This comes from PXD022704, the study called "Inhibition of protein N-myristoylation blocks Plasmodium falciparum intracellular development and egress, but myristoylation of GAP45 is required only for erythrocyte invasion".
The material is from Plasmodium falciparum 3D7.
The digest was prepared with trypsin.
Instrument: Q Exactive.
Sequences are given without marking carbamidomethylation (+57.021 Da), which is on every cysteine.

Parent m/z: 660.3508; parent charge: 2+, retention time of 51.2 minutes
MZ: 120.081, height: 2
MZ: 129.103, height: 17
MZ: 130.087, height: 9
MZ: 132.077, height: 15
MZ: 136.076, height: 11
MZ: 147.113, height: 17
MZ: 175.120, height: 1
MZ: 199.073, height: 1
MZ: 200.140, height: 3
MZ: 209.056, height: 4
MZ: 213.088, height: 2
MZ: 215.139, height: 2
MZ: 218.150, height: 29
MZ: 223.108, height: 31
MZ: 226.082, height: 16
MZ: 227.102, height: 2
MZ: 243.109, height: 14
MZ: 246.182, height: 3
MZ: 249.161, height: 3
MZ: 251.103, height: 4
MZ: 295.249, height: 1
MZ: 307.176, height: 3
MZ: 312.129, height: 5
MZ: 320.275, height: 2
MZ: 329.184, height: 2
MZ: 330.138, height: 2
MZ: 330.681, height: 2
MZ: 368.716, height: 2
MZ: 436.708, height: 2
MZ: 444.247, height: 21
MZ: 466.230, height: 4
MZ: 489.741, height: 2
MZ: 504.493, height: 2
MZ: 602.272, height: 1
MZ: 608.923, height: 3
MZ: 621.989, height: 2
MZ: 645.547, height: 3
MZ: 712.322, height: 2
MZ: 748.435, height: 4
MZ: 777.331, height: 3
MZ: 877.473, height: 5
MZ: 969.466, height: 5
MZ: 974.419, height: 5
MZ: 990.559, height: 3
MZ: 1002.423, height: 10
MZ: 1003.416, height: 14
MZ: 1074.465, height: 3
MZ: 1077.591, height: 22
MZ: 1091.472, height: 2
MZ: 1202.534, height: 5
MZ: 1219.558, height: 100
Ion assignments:
147.113 → y1
246.182 → y2
748.435 → y6
877.473 → y7
990.559 → y8
1077.591 → y9
243.109 → b2
330.138 → b3
129.103 → y1-H2O
130.087 → y1-NH3
226.082 → b2-NH3
312.129 → b3-H2O
329.184 → QSL internal
120.081 → imm F
Potential peptides:
1. NQSLENFQIVK	0.99
Chemical formula: C58H94N16O19; Monoisotopic mass: 1318.6881 Da; Precursor mass error: -0.8 ppm; Intensity explained: 28%; Cleavages seen: 6 of 10; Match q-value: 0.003; From protein: Cation transporting ATPase, putative (PF3D7_0727800, Q8IBH9); Protein positions: 1042-1052; Measured neutral mass: 1318.687 Da